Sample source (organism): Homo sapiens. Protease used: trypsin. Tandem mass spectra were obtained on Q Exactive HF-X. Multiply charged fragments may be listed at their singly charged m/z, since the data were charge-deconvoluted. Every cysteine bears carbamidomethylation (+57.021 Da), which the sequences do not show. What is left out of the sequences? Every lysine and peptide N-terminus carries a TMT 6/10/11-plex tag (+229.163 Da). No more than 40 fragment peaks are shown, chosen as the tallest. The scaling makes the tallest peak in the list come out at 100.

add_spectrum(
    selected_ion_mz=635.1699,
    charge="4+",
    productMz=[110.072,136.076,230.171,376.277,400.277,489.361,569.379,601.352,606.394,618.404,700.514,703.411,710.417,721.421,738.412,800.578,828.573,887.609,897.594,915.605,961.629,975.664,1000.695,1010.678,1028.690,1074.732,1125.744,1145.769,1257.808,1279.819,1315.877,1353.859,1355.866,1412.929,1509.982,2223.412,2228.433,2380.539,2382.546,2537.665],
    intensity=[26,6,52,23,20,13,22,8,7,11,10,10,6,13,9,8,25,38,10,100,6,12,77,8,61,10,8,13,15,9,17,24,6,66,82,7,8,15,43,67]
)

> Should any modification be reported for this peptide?
The answer is no.

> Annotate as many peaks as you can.
376.277 y1 +K, 489.361 y2 +L, 618.404 y3 +E, 975.664 y4 +K, 1074.732 y5 +V, 1145.769 y6 +A, 1315.877 y8 +GL, 1412.929 y9 +P, 1509.982 y10 +P, 700.514 b2 +LK, 828.573 b3 +Q, 915.605 b4 +S, 1028.690 b5 +L, 1125.744 b6 +P, 1279.819 b8 +PG, 897.594 b4-H2O, 1010.678 b5-H2O, 800.578 a3, 887.609 a4, 1000.695 a5, 2537.665 precursor, 230.171 whole tag

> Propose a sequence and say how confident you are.
* LKQSLPPGLAVKELK (confident)